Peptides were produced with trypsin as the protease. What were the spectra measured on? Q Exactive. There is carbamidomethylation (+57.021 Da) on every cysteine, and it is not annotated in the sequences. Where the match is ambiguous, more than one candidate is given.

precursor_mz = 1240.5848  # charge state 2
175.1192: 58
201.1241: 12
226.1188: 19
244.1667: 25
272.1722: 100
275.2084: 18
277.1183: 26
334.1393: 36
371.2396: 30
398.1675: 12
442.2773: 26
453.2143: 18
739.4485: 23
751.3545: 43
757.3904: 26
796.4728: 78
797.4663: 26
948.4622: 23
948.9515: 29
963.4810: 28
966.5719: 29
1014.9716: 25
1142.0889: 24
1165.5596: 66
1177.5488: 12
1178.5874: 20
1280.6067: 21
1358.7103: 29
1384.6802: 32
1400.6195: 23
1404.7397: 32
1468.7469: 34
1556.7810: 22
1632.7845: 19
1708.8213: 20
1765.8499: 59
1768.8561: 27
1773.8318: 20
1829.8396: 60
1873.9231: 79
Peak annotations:
y1 +R	175.1192
y2 +P	272.1722
y3 +V	371.2396
y4 +A	442.2773
y7 +PSI	739.4485
y8 +G	796.4728
y10 +GI	966.5719
y14	1468.7469
Matches:
#1 FDGFAVAGCSPEEM(ox)GIGPSIAVPR 0.90
Chemical formula: C108H166N28O35S2 | Calculated monoisotopic mass: 2479.1512 Da | Error: +1.6 ppm | Bond coverage: 8 of 23 | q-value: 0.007 | Observed mass: 2479.155 Da